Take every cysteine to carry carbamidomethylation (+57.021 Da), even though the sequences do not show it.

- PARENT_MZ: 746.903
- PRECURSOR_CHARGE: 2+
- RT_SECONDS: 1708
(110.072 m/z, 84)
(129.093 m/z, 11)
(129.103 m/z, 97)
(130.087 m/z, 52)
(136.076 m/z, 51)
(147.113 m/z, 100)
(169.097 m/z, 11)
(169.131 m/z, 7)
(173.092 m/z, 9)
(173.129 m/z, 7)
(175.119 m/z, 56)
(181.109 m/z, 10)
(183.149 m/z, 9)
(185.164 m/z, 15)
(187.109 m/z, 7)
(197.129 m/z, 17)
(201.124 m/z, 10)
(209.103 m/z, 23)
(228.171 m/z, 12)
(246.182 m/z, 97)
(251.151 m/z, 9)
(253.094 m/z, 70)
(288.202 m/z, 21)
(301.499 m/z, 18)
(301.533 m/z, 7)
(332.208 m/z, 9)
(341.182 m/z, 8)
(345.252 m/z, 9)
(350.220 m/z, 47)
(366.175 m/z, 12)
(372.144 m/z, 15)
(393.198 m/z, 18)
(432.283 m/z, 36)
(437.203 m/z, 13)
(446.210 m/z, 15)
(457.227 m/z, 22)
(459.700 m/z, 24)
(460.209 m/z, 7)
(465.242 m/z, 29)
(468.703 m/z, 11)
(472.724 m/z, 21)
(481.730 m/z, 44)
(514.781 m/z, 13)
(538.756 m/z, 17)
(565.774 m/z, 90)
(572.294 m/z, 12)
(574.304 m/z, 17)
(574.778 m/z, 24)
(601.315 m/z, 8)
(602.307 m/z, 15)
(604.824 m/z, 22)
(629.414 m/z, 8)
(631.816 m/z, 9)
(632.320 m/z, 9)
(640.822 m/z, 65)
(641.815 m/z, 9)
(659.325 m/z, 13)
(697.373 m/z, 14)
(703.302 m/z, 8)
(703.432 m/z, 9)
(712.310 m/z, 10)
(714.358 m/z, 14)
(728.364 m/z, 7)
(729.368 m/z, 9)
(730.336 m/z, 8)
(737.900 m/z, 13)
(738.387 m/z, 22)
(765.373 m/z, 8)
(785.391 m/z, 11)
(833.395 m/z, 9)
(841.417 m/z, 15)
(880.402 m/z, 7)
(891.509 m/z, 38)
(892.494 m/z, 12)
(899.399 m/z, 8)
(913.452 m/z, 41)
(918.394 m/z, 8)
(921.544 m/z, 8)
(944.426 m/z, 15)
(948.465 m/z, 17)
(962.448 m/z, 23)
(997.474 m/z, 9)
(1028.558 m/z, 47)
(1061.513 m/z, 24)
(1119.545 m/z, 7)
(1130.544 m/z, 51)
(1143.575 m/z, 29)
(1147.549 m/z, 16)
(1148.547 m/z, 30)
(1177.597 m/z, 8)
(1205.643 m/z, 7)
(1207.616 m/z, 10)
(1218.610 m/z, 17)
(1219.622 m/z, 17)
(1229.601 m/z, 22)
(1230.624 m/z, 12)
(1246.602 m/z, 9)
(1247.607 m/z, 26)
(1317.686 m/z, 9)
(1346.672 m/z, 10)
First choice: VLHDHGMTAVSVVK
Estimated confidence: high, 99%
Modifications: none | Elemental formula: C65H109N19O19S | Matched intensity: 66% | Bond coverage: 13 of 13 | Observed mass: 1491.791 Da | Order not shown by the fragments: none
Fragment matches: H immonium 110.072, y1-H2O 129.103, y1-NH3 130.087, y1 147.113, int(VS-H2O) 169.097, int(TA) 173.092, a2 185.164, int(VS) 187.109, y2-H2O 228.171, y2 246.182, int(LH) 251.151, int(HD) 253.094, b3-H2O 332.208, y3 345.252, b3 350.220, int(LHD) 366.175, y4 432.283, b8-H2O 2+ 437.203, b8 2+ 446.210, b4 465.242, b9-H2O 2+ 472.724, b9 2+ 481.730, y10 2+ 514.781, b11-H2O 2+ 565.774, y11 2+ 572.294, b11 2+ 574.778, b5 602.307, y12-H2O 2+ 631.816, y12-NH3 2+ 632.320, y12 2+ 640.822, b6 659.325, y13 2+ 697.373, y7 703.432, precursor-H2O 2+ 737.900, precursor-NH3 2+ 738.387, y9 891.509, b9-H2O 944.426, b9 962.448, y10 1028.558, b10 1061.513, b11-H2O 1130.544, y11 1143.575, b11 1148.547, a12 1219.622, b12-H2O 1229.601, b12 1247.607, b13 1346.672

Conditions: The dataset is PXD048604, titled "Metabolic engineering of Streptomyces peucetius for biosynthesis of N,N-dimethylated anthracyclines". Sample organism: Streptomyces peucetius subsp. caesius. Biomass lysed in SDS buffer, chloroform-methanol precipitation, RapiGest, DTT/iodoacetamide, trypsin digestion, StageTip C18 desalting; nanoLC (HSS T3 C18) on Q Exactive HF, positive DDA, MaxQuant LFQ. The proteins were cleaved with trypsin. Fragmentation by HCD; spectra measured on Q Exactive HF.